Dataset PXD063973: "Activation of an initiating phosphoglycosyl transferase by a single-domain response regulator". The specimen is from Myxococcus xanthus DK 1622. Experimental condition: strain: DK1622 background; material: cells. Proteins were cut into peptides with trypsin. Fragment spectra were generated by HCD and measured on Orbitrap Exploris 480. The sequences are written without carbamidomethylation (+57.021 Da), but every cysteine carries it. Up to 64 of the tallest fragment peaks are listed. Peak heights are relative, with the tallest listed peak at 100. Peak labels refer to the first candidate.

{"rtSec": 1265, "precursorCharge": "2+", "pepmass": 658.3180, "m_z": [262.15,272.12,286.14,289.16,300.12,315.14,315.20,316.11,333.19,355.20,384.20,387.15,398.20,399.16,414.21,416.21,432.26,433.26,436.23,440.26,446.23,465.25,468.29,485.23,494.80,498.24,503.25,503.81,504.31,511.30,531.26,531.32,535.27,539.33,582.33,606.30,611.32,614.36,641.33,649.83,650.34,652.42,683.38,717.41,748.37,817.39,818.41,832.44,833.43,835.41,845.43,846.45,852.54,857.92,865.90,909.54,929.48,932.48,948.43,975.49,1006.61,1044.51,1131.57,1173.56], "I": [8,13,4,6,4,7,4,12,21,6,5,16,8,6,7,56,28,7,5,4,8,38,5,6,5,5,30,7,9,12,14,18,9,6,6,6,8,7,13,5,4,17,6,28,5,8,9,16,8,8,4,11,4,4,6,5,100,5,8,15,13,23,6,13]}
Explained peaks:
y2 +SR: 262.15
y3 +A: 333.19
y4 +V: 432.26
y5 +V: 531.32
y6 +W: 717.41
y7 +D: 832.44
y8 +P: 929.48
y8 2+: 465.25
y9 +D: 1044.51
y10 +E: 1173.56
b3 +AAE: 272.12
b4 +D: 387.15
internal-AED: 316.11
internal-PDW: 399.16
internal-PDWV: 498.24
Putative peptide: AAEDPDWVVASR, probability 0.99
PTMs: none
Precursor error: +0.8 ppm
Share of listed intensity explained: 45%
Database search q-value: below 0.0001
Precursor neutral mass: 1314.621 Da
Likely interfering peptide: ANPSHVAASMPGTVIALHAK, charge 3, m/z 658.02; its peaks: y5 539.33, b6 606.30, y6 652.42, b8 748.37, b9 835.41, y10 1006.61